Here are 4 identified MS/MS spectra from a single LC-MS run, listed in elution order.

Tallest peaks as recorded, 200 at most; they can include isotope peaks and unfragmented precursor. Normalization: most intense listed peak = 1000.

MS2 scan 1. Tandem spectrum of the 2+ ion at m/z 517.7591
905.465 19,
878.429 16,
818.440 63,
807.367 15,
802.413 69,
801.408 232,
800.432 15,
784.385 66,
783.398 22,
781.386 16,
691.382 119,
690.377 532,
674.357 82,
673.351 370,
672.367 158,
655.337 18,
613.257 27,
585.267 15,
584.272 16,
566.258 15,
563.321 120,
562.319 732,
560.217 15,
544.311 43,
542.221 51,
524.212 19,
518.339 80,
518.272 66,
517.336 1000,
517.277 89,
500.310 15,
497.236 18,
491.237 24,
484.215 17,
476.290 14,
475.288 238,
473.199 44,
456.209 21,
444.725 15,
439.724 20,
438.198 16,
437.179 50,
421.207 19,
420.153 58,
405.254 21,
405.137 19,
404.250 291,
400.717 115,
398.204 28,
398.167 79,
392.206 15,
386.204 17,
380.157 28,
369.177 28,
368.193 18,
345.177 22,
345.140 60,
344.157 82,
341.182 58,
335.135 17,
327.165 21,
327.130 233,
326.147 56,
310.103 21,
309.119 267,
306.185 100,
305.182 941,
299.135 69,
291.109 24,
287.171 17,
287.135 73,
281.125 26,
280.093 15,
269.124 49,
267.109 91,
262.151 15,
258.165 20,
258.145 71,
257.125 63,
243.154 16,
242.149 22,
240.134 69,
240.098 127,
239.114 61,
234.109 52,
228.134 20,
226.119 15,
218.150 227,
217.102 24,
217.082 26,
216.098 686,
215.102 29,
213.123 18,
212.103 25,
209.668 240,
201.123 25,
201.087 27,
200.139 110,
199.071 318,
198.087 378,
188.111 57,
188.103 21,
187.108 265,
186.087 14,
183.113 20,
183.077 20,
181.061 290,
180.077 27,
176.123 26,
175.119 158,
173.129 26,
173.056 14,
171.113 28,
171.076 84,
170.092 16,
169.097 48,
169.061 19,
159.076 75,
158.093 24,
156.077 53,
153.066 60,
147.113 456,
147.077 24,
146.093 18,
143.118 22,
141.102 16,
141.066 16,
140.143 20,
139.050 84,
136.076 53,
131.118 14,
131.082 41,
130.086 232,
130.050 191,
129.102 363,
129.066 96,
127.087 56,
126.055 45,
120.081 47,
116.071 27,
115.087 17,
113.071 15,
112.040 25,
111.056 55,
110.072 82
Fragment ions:
mz,ion
147.11,y1 +K
218.15,y2 +A
305.18,y3 +S
404.25,y4 +V
475.29,y5 +A
562.32,y6 +S
690.38,y7 +Q
818.44,y8 +Q
905.47,y9 +S
130.05,b1 +[Acetyl]-S
217.08,b2 +S
345.14,b3 +Q
473.20,b4 +Q
129.10,y1-18
130.09,y1-17
200.14,y2-18
201.12,y2-17
287.17,y3-18
544.31,y6-18
672.37,y7-18
673.35,y7-17
800.43,y8-18
801.41,y8-17
400.72,y8-18(2+)
444.73,y9-17(2+)
199.07,b2-18
327.13,b3-18
542.22,b5-18
613.26,b6-18
131.08,int. SA-28
141.07,int. SA-18
143.12,int. AV-28
159.08,int. SA
169.10,int. VS-18
171.11,int. AV
187.11,int. VS
188.10,int. SQ-28
198.09,int. SQ-18
216.10,int. SQ
240.13,int. SAV-18
257.13,int. QQ
258.15,int. SAV
269.12,int. QSA-18
287.14,int. QSA
326.15,int. SQQ-18
344.16,int. SQQ
345.18,int. SAVS
386.20,int. QSAV
188.11,int. VS 13C
217.10,int. SQ 13C
306.19,y3 13C
405.25,y4 13C
476.29,y5 13C
563.32,y6 13C
674.36,y7-17 13C
691.38,y7 13C
802.41,y8-17 13C
Assignment: [Acetyl]-SSQQSAVSAK, 0.99
Chemical formula: C41H71N13O18
Precursor mass error: -0.3 ppm
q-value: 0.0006
Protein's organism: Homo sapiens
Order not shown by the fragments: none

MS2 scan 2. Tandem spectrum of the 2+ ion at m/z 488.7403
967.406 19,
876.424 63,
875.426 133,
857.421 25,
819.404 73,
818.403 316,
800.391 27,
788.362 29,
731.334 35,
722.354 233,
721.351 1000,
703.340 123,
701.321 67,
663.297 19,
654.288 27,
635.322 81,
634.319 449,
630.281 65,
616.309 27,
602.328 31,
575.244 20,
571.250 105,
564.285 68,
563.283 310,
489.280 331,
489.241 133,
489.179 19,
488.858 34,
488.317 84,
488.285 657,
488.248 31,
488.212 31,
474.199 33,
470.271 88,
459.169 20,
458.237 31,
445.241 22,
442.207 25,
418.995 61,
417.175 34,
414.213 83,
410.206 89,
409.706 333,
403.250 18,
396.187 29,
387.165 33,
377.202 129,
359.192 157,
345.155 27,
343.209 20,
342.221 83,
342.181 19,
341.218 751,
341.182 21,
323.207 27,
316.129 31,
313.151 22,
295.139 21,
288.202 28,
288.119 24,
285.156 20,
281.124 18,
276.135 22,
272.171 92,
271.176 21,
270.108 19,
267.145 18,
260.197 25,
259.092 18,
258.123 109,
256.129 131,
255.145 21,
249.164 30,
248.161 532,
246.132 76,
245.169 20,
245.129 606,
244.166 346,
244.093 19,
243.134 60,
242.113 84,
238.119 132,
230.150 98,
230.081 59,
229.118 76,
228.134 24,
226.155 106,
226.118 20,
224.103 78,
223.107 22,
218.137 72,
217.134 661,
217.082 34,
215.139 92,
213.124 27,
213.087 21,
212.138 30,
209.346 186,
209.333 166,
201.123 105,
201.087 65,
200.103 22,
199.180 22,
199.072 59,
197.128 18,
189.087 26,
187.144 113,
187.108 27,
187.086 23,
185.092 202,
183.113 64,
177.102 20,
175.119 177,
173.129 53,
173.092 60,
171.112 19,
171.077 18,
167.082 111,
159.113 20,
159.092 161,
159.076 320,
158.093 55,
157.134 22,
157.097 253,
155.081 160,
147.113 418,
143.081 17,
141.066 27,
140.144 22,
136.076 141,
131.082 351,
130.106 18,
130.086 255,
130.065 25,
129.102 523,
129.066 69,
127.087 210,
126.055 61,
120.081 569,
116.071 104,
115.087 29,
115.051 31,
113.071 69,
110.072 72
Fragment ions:
mz,ion
147.11,y1 +K
248.16,y2 +T
377.20,y3 +E
563.28,y4 +W
634.32,y5 +A
721.35,y6 +S
818.40,y7 +P
409.71,y7(2+)
875.43,y8 +G
159.08,b2 +TG
256.13,b3 +P
129.10,y1-18
130.09,y1-17
230.15,y2-18
359.19,y3-18
616.31,y5-18
703.34,y6-18
800.39,y7-18
857.42,y8-18
141.07,b2-18
238.12,b3-18
396.19,b5-18
131.08,a2
228.13,a3
127.09,int. GP-28
155.08,int. GP
157.10,int. PS-28
167.08,int. PS-18
185.09,int. PS
224.10,int. GPS-18
242.11,int. GPS
258.12,int. AW
313.15,int. GPSA
316.13,int. WE
345.16,int. SAW
387.17,int. AWE
417.18,int. WET
442.21,int. PSAW
474.20,int. SAWE
488.21,int. AWET
571.25,int. PSAWE
159.09,Imm-W
130.11,y1-18 13C
249.16,y2 13C
410.21,y7(2+) 13C
564.29,y4 13C
635.32,y5 13C
722.35,y6 13C
819.40,y7 13C
876.42,y8 13C
Assignment: TGPSAWETK, 0.99
Chemical formula: C43H65N11O15
Precursor mass error: -0.1 ppm
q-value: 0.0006
Protein's organism: Homo sapiens
Order not shown by the fragments: none

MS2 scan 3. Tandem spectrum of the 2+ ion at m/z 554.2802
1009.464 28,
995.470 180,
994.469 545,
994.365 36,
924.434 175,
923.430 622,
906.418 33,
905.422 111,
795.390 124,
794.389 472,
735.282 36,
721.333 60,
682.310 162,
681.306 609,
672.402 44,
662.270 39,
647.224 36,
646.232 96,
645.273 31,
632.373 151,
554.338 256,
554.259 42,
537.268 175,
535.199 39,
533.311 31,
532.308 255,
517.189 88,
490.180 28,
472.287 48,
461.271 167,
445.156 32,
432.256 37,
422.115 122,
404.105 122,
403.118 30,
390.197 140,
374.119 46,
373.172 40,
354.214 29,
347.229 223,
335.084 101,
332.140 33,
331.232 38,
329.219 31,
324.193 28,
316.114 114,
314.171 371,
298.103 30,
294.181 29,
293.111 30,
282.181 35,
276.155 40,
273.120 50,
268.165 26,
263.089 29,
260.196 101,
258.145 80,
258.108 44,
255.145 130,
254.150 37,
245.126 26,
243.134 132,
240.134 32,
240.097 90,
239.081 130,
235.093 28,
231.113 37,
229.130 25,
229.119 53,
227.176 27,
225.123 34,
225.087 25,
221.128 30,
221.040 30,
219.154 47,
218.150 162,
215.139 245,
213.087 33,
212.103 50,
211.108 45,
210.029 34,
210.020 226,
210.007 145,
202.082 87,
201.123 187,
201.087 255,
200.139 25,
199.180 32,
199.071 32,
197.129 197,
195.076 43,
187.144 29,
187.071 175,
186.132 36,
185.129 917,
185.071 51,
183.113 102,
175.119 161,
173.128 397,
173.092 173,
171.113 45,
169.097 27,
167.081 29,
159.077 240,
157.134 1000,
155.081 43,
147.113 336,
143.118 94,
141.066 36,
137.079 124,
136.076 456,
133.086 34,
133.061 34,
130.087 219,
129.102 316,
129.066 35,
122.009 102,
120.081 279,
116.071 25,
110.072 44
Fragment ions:
mz,ion
147.11,y1 +K
260.20,y2 +I
347.23,y3 +S
461.27,y4 +N
532.31,y5 +A
681.31,y6 +C[Methylthio]
794.39,y7 +L
923.43,y8 +E
994.47,y9 +A
185.13,b2 +IA
314.17,b3 +E
129.10,y1-18
130.09,y1-17
329.22,y3-18
258.15,y5-17(2+)
905.42,y8-18
157.13,a2
173.09,int. AE-28
173.13,int. SI-28
183.11,int. SI-18
201.09,int. AE
201.12,int. SI
202.08,int. NS
215.14,int. EL-28
221.04,int. C[Methylthio]A
225.12,int. EL-18
235.09,int. LC[Methylthio]-28
243.13,int. EL
263.09,int. LC[Methylthio]
273.12,int. ANS
335.08,int. C[Methylthio]AN
422.12,int. C[Methylthio]ANS
186.13,b2 13C
533.31,y5 13C
682.31,y6 13C
795.39,y7 13C
906.42,y8-18 13C
924.43,y8 13C
995.47,y9 13C
Assignment: IAELC[Methylthio]ANSIK, 0.99
Chemical formula: C46H82N12O15S2
Precursor mass error: -0.5 ppm
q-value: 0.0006
Protein's organism: Homo sapiens
Order not shown by the fragments: none

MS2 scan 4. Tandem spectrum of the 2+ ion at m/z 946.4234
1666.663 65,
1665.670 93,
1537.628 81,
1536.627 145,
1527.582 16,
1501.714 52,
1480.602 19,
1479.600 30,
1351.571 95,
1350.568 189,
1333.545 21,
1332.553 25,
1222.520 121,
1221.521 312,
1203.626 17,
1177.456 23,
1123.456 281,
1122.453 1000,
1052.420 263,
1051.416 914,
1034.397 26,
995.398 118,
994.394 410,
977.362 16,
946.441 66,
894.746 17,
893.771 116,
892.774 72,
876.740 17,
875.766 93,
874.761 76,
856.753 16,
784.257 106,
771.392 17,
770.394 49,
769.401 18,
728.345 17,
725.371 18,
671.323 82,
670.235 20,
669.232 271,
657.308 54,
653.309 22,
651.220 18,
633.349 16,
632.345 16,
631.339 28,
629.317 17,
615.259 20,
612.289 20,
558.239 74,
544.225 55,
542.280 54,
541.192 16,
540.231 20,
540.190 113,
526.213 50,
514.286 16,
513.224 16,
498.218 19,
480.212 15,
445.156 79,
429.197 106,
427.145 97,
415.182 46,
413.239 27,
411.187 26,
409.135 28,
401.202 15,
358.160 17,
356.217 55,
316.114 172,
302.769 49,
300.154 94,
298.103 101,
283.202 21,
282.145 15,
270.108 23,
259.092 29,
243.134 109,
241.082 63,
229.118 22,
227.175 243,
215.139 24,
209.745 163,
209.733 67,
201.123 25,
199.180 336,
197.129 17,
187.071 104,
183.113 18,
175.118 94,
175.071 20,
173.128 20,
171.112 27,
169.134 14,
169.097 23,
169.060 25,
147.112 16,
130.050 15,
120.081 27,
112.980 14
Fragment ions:
mz,ion
175.12,y1 +R
540.19,y4 +SC[Methylthio]E
669.23,y5 +E
784.26,y6 +D
994.39,y8 +PL
1051.42,y9 +G
526.21,y9(2+)
1122.45,y10 +A
1221.52,y11 +V
1350.57,y12 +E
1479.60,y13 +E
1536.63,y14 +G
1665.67,y15 +E
227.18,b2 +LL
356.22,b3 +E
413.24,b4 +G
542.28,b5 +E
671.32,b6 +E
770.39,b7 +V
651.22,y5-18
977.36,y8-17
1034.40,y9-17
1332.55,y12-18
653.31,b6-18
199.18,a2
514.29,a5
169.06,int. EG-18
171.11,int. VA
187.07,int. EG
201.12,int. EV-28
215.14,int. LE-28
229.12,int. EV
241.08,int. EE-18
243.13,int. LE
259.09,int. EE
282.15,int. LEG-18
298.10,int. EGE-18
300.15,int. LEG
316.11,int. EGE
358.16,int. EEV
415.18,int. GEEV
429.20,int. LEGE
445.16,int. EGEE
541.19,y4 13C
670.24,y5 13C
771.39,b7 13C
995.40,y8 13C
1052.42,y9 13C
1123.46,y10 13C
1222.52,y11 13C
1333.55,y12-18 13C
1351.57,y12 13C
1480.60,y13 13C
1537.63,y14 13C
1666.66,y15 13C
Assignment: LLEGEEVAGPLDESC[Methylthio]ER, 0.99
Chemical formula: C77H126N20O31S2
Precursor mass error: -0.9 ppm
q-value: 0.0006
Protein's organism: Homo sapiens
Order not shown by the fragments: P10-L11, S14-E16

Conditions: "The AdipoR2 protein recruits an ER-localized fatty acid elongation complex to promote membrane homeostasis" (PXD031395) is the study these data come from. Species listed for the study: Caenorhabditis elegans and Homo sapiens. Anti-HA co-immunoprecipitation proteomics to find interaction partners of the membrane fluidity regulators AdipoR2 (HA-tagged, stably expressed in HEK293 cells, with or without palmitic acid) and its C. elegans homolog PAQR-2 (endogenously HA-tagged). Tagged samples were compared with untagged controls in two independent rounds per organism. The sample: strain: HEK293; material: cells; genotype: HA::AdipoR2 stable expression; extract: anti-HA immunoprecipitate; method: Q Exactive HF, HCD. Proteolytic enzyme: trypsin. Fragmentation = HCD.